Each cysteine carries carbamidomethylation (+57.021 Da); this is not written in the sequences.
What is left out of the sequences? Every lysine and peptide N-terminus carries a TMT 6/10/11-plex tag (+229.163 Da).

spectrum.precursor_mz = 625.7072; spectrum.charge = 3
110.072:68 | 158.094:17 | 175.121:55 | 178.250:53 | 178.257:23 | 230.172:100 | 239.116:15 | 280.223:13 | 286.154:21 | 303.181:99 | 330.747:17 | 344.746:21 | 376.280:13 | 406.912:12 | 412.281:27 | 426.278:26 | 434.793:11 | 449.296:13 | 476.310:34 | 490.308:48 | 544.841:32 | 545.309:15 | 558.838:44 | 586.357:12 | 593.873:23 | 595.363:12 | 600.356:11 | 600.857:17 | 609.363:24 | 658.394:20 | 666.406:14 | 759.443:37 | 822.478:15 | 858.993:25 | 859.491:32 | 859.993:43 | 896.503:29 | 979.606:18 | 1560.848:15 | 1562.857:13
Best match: KTYQHTLLEQR (confidence 99%)
Elemental formula: C78[13C]8H141N21[15N]2O23; Calculated mass: 1874.0780 Da; Precursor mass error: +11.6 ppm; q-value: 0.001; Organism: Desulfitobacterium hafniense; Observed mass: 1874.100 Da
Labelled peaks:
110.07,H immonium
158.09,y1-NH3
175.12,y1
230.17,intact tag
239.12,int HT
286.15,y2-NH3
303.18,y2
344.75,b2++
426.28,b3++
490.31,b4++
545.31,y4
558.84,b5++
600.36,b6-H2O++
609.36,b6++
658.39,y5
759.44,y6
896.50,y7
979.61,b4

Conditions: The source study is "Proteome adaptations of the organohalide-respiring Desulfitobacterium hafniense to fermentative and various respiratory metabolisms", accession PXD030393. Species: Desulfitobacterium hafniense DCB-2. The sample: strain: DCB-2; material: cells; extract: OFF-Gel peptide fraction; fraction: 11. Digested with trypsin. Instrument and fragmentation method: Orbitrap Fusion Lumos, HCD.